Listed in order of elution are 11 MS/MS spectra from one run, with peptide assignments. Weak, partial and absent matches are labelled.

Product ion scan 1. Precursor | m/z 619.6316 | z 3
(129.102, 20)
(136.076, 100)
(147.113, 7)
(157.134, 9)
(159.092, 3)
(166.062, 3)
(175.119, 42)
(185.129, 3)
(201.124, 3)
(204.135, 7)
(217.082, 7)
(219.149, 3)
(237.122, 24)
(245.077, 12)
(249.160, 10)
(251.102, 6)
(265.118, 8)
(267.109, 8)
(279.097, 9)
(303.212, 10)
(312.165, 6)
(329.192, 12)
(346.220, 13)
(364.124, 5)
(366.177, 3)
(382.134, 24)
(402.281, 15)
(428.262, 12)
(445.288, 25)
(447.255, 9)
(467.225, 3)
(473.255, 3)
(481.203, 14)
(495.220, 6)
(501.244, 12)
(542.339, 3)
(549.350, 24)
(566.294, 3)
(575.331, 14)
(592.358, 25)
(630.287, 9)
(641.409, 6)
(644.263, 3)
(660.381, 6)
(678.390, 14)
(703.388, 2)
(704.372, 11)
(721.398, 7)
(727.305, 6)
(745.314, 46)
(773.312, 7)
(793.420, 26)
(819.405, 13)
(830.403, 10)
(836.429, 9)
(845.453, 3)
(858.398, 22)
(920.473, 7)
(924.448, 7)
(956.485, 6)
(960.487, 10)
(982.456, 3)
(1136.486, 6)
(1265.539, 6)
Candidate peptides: {"TYVHEDIYDEFVK[Carbamyl]R": 0.90}
Modifications: carbamylation on K13 | Chemical formula: C84H121N21O27 | Cleavages seen: 11 of 13 | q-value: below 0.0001
Fragment ions: immonium Y 136.08, y1 175.12, internal-ED-CO 217.08, a2 237.12, internal-ED 245.08, internal-YD-CO 251.10, b2 265.12, internal-HE 267.11, internal-YD 279.10, y2-NH3 329.19, y2 346.22, internal-HED-H2O 364.12, internal-VHE 366.18, internal-HED 382.13, y3-NH3 428.26, y3 445.29, internal-VHED 481.20, internal-HEDI 495.22, b4 501.24, y4-NH3 575.33, y4 592.36, b5 630.29, y5-H2O 703.39, y5-NH3 704.37, y5 721.40, b6-H2O 727.31, b6 745.31, y6-NH3 819.41, a7 830.40, y6 836.43, b7 858.40, y7-NH3 982.46, b9 1136.49, b10 1265.54

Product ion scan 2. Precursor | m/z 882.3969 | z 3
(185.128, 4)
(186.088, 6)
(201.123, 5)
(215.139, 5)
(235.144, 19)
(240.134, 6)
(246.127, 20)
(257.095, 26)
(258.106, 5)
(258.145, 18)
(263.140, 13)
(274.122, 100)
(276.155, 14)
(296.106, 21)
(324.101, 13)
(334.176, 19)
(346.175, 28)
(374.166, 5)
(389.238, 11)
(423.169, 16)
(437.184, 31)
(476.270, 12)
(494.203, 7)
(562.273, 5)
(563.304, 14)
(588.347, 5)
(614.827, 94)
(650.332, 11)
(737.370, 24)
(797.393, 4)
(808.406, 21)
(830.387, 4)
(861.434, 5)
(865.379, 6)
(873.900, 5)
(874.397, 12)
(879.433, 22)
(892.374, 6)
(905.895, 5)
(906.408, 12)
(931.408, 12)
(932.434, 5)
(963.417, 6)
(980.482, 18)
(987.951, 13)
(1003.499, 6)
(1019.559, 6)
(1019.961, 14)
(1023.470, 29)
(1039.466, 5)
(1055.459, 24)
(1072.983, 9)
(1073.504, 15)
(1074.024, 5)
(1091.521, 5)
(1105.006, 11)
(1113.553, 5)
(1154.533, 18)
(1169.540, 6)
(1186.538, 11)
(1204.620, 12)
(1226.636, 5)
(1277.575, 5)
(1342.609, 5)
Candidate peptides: {"LC[Carbamidomethyl]YVALDFEQEM[Oxidation]QTAASSSSLEK with a sodium ion in place of a proton (+21.982 Da) (unlocalised)": 0.90}
Fragment ions: internal-AL 185.13, internal-SL 201.12, internal-YV-CO 235.14, a2 246.13, internal-QE 258.11, y2-H2O 258.15, internal-YV 263.14, b2 274.12, y2 276.16, internal-C[Carbamidomethyl]Y-CO 296.11, internal-C[Carbamidomethyl]Y 324.10, internal-YVA 334.18, y3 389.24, internal-C[Carbamidomethyl]YV 423.17, b3 437.18, y4 476.27, internal-C[Carbamidomethyl]YVA 494.20, y5 563.30, y6 650.33, y7 737.37, y8 808.41, y9-H2O 861.43, y9 879.43, y16^2+ 905.90, y17-CH4SO^2+ 931.41, y17^2+ 963.42, y10 980.48, y18-CH4SO^2+ 987.95, y18^2+ 1019.96, y19-CH4SO^2+ 1023.47, y19^2+ 1055.46, y11-NH3 1091.52, y20^2+ 1105.01, y21-CH4SO^2+ 1154.53, y21^2+ 1186.54

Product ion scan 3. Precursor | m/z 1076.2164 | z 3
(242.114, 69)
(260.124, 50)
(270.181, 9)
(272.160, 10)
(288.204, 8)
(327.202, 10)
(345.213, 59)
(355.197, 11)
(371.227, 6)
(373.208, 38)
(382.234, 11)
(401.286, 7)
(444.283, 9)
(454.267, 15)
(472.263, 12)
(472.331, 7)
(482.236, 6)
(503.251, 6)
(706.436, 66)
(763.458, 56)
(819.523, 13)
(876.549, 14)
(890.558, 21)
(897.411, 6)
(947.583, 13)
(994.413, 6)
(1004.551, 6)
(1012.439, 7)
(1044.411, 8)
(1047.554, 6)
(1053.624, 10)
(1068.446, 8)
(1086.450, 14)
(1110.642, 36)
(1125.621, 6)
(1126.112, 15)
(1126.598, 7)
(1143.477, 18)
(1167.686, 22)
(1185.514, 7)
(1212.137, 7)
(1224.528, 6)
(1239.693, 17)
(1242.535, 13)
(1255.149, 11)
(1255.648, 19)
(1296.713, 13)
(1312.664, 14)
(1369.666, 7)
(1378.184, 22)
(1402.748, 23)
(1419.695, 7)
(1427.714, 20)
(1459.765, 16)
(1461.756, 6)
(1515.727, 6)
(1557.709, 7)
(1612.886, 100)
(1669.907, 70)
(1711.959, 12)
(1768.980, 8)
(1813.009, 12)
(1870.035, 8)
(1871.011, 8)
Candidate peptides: {"TTGIVMDSGDGVSH[Carbamidomethyl]TVPIYEGYALPHAILR": 0.60}
Fragment ions: b3-H2O 242.11, b3 260.12, internal-GIV 270.18, internal-TGI 272.16, y2 288.20, y6-NH3^2+ 345.21, b4-H2O 355.20, internal-TGIV 371.23, b4 373.21, y3 401.29, b5-H2O 454.27, y4 472.33, internal-VSH[Carbamidomethyl]T 482.24, internal-PIYE 503.25, y6 706.44, y7 819.52, y8 890.56, y18^2+ 1047.55, y9 1053.62, y10 1110.64, y20^2+ 1125.62, y11 1239.69, y23^2+ 1255.15, y23^2+ 13C 1255.65, y24^2+ 1312.66, y25-NH3^2+ 1369.67, y25^2+ 1378.18, y12 1402.75, y26^2+ 1427.71, y14 1612.89, y15 1711.96, y16 1813.01

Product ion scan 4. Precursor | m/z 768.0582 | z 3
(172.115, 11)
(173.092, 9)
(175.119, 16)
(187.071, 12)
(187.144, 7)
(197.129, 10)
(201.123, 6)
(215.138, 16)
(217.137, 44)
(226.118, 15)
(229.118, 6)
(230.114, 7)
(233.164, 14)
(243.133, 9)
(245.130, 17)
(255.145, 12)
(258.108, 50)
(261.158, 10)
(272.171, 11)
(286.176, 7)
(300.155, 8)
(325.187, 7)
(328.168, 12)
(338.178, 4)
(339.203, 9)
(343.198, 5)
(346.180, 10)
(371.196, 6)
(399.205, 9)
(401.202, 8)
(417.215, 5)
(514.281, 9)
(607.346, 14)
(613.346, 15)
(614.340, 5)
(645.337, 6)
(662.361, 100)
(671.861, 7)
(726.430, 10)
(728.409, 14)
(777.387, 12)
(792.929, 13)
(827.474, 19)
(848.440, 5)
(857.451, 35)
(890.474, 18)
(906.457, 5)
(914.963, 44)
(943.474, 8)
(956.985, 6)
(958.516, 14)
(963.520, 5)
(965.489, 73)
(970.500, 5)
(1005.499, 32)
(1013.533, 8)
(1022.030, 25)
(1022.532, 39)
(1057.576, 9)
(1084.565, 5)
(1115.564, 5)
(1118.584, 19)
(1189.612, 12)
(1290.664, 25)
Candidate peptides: {"AGELTDEEIERVMTIVQNPR isolated at M+2": 0.99}
Modifications: none | Chemical formula: C96H162N28O35S | Cleavages seen: 15 of 19 | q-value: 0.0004 | Source protein: Small ribosomal subunit protein uS13 (DPMN_152535, A0A9D4FJ26)
Fragment ions: y1 175.12, internal-GE 187.07, internal-LT-CO 187.14, internal-LT-H2O 197.13, internal-LT 215.14, a3 230.11, internal-EL 243.13, y2-NH3 255.15, b3 258.11, y2 272.17, internal-GEL 300.16, internal-MTI-H2O 328.17, a4 343.20, internal-MTI 346.18, b4 371.20, internal-GELT 401.20, y10^2+ 607.35, y5 613.35, y11^2+ 671.86, y6 726.43, y12^2+ 728.41, y13^2+ 792.93, y7 827.47, y14-H2O^2+ 848.44, y14^2+ 857.45, y15-NH3^2+ 906.46, y15^2+ 914.96, y16-NH3^2+ 956.99, y8 958.52, y16^2+ 965.49, y17^2+ 1022.03, y17^2+ 13C 1022.53, y9 1057.58

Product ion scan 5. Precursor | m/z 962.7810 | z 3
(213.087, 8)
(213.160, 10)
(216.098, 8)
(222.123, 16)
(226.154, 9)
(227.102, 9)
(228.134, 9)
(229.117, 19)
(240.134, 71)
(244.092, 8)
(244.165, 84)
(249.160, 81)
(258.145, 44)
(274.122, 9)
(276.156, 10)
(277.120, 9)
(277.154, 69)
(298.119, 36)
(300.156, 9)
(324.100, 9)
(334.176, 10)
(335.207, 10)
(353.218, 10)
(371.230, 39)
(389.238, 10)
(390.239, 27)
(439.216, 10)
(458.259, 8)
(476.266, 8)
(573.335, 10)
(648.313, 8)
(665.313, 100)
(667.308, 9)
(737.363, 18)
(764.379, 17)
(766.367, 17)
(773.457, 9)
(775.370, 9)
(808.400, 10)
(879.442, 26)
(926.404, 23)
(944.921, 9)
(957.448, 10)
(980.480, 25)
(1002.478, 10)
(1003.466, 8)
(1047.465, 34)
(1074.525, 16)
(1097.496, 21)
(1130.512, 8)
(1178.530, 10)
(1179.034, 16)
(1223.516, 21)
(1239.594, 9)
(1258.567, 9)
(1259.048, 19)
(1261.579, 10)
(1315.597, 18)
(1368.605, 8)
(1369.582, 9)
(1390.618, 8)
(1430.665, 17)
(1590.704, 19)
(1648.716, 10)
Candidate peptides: {"EKLC[Carbamidomethyl]YVALDFEQEMQTAASSSSLEK with a sodium ion in place of a proton (+21.982 Da); the site is not settled": 0.90}
Fragment ions: b2-H2O 240.13, b2 258.15, y2 276.16, internal-ALD 300.16, internal-YVA 334.18, b3-H2O 353.22, b3 371.23, y3 389.24, y4-H2O 458.26, y4 476.27, y7 737.36, b6-H2O 775.37, y8 808.40, y9 879.44, b15-H2O^2+ 944.92, y10 980.48, y19^2+ 1047.47, b9-H2O 1074.53, y21^2+ 1178.53, y21^2+ 13C 1179.03, b10 1239.59, y22^2+ 1258.57, y13 1368.61, b11 1390.62

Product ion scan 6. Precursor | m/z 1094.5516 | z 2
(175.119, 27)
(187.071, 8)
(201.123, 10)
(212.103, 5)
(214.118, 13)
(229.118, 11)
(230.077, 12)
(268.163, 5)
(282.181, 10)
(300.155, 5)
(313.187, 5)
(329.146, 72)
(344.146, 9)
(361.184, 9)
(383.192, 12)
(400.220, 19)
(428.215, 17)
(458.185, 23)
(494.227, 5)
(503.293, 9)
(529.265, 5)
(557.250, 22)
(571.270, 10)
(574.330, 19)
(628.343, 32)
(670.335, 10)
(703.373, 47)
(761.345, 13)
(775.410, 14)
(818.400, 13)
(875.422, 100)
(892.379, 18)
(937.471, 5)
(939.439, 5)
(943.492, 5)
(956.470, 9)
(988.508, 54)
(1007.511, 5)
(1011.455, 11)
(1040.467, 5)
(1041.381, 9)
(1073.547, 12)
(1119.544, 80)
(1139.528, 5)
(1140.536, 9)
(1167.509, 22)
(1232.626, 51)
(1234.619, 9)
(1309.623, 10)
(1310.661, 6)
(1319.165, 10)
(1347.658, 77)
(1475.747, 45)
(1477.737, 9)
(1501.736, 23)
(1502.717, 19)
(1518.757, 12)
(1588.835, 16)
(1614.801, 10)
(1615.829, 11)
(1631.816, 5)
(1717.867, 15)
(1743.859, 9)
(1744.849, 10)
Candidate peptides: {"VNDVEIK[Carbamyl]DIMIGDEASQLR": 0.90}
Modifications: carbamylation on K7 | Chemical formula: C91H154N26O34S | Cleavages seen: 14 of 18 | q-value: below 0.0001 | Source protein: Actin-related protein 2 (DPMN_071390, A0A9D3Z2V3)
Fragment ions: y1 175.12, internal-VE-CO 201.12, b2 214.12, internal-VE 229.12, internal-ND 230.08, b3 329.15, internal-DVE 344.15, a4 400.22, b4 428.22, internal-NDVE 458.19, y4 503.29, internal-EIK[Carbamyl]D 529.27, y5 574.33, b6 670.34, y6 703.37, y7 818.40, y8 875.42, b8-NH3 939.44, b8 956.47, y9 988.51, y10 1119.54, y11 1232.63, y12 1347.66, y13-NH3 1501.74, y13 1518.76, y14-NH3 1614.80, y15-NH3 1743.86, y15-NH3 13C 1744.85

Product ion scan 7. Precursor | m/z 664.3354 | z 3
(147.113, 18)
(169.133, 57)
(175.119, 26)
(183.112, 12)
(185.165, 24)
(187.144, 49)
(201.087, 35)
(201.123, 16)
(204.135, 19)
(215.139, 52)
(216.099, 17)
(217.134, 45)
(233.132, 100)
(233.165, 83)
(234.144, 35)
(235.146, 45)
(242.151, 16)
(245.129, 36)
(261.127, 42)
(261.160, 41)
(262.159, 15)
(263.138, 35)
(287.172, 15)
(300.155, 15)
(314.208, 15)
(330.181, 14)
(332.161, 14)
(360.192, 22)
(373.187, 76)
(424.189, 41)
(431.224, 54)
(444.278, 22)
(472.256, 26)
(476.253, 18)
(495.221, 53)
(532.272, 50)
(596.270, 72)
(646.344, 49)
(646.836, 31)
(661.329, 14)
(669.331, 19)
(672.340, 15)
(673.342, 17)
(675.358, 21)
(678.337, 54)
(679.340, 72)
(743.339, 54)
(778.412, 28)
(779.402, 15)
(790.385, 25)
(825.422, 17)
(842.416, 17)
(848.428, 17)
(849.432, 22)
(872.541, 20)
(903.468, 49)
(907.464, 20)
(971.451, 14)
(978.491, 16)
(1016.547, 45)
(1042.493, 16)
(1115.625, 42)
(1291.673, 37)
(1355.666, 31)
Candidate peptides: {"FLSQPFQVAEVFTGSM[Oxidation]GK isolated at M+2": 0.99}
Modifications: oxidation on M16 | Chemical formula: C91H137N21O27S | Cleavages seen: 11 of 17 | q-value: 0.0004 | Source protein: ATP synthase subunit beta (DPMN_063231, A0A9D4HJY7)
Fragment ions: y1 147.11, y2 204.14, a2 233.17, b2 261.16, y3-CH4SO 287.17, internal-VAE 300.16, b3-H2O 330.18, internal-QPF 373.19, y5-CH4SO 431.22, internal-PFQV 472.26, b4 476.25, y5 495.22, y6-CH4SO 532.27, y6 596.27, internal-PFQVAE 672.34, internal-PFQVAE 13C 673.34, y7-CH4SO 679.34, y7 743.34, y8-CH4SO 778.41, y8 842.42, b7 848.43, b7 13C 849.43, y9 971.45, y10-CH4SO 978.49, y10 1042.49

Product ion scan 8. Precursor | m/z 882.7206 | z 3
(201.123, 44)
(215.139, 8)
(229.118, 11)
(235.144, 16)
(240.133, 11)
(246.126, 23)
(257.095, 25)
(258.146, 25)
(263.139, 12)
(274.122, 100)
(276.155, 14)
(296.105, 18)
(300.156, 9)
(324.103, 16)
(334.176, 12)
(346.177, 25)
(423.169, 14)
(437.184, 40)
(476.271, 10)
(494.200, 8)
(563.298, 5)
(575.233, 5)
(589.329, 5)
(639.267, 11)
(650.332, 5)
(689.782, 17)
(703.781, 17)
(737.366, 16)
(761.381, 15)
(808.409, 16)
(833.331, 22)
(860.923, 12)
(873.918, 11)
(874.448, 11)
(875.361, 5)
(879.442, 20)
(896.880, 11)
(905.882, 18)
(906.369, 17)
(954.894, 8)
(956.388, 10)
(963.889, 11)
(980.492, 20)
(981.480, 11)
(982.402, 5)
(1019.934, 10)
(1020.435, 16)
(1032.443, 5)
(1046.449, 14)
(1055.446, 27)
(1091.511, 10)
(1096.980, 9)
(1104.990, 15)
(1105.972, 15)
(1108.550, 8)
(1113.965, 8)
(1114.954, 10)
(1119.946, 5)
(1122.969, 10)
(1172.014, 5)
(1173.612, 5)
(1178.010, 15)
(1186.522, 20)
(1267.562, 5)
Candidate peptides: no peptide assigned

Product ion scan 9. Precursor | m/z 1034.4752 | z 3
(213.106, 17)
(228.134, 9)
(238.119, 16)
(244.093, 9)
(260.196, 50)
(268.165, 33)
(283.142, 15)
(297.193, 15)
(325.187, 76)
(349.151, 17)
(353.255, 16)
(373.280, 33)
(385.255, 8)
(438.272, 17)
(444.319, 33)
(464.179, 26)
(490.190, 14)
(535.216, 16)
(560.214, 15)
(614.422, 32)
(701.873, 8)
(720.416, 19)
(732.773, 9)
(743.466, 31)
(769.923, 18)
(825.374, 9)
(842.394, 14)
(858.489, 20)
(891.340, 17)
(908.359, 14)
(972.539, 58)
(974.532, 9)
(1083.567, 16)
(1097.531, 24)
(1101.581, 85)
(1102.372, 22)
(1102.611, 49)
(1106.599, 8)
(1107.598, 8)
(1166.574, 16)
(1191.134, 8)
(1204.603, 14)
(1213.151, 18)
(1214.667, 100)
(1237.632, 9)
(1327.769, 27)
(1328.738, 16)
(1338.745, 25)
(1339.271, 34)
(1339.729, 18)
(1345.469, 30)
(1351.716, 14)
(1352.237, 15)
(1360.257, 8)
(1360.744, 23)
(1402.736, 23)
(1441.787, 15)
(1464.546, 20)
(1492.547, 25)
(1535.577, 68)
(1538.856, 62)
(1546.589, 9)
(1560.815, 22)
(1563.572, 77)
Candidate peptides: {"YGQDAC[Carbamidomethyl]NVGDEGGFAPNILENDEGLALLK with a sodium ion in place of a proton (+21.982 Da); the site is not settled": 0.90}
Source protein: Enolase (DPMN_159151, A0A9D4IQG2)
Fragment ions: internal-NI 228.13, internal-QD 244.09, y2 260.20, internal-APN 283.14, internal-PNI 325.19, b3 349.15, y3 373.28, internal-PNIL 438.27, y4 444.32, b4 464.18, b5 535.22, y6 614.42, y7 743.47, y14^2+ 769.92, y8 858.49, b8-NH3 891.34, b8 908.36, y9 972.54, y10-H2O 1083.57, y21^2+ 1097.53, y10 1101.58, y11 1214.67, y12 1327.77, b13 1345.47, y13 1441.79, a14 1464.55, b14 1492.55, a15 1535.58, y14 1538.86, b15 1563.57

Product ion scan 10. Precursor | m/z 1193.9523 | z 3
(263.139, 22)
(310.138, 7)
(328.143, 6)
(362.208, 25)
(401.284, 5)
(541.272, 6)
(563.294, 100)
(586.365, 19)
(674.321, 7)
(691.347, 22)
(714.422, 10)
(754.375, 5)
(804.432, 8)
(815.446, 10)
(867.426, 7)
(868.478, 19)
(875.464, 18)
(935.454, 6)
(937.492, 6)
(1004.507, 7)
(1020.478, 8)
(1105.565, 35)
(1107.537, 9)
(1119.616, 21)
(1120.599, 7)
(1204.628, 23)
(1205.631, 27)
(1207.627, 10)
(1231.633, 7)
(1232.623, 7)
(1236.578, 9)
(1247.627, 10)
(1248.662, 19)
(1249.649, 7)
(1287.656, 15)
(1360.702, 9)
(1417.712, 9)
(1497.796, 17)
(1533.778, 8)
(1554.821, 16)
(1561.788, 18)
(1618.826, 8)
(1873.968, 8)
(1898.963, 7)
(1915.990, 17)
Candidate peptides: {"GFSGETIKDVVNIGIGGSDLGPLM[Oxidation]VTEALQPYQR isolated at M+2": 0.85}
Modifications: oxidation on M24 | Chemical formula: C157H253N41O52S | Cleavages seen: 13 of 33 | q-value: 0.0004 | Source protein: Glucose-6-phosphate isomerase (DPMN_173383, A0A9D4E2K9)
Fragment ions: y4 563.29, b7-H2O 674.32, y5 691.35, y6 804.43, y7 875.46, b9 935.45, y8 1004.51, y9 1105.57, y10 1204.63, y10 13C 1205.63, b12 1247.63, b26^2+ 1287.66, b13 1360.70, b14 1417.71, y13-CH4SO 1497.80, y14-CH4SO 1554.82, y13 1561.79, y14 1618.83, y17-H2O 1915.99

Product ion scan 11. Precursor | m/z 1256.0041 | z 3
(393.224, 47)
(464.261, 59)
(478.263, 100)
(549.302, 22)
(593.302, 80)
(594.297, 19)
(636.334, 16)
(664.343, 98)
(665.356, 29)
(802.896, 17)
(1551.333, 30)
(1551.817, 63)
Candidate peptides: {"AAIHAEAPPFVEMSVQQEVLETGIKVVDLLAPYAK isolated at M+2": 0.30, "AAIHAEAPPFVEMSVQQ[Deamidated]EVLETGIKVVDLLAPYAK isolated at M+1": 0.15, "AAIHAEAPPFVEMSVQ[Deamidated]QEVLETGIKVVDLLAPYAK isolated at M+1": 0.15}
The extra dalton could be deamidation or an isotope peak.
Fragment ions (best match): b4 393.22, b5 464.26, y4 478.26, y5 549.30, b6 593.30, b7 664.34, b29^2+ 1551.82

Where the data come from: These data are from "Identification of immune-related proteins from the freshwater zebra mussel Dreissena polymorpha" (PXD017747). The sample originates from Dreissena polymorpha. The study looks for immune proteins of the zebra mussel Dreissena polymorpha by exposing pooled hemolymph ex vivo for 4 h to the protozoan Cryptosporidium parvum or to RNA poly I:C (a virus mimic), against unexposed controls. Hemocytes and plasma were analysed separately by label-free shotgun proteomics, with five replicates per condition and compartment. Proteolysis was carried out with trypsin. Note that the instrument was Q Exactive HF.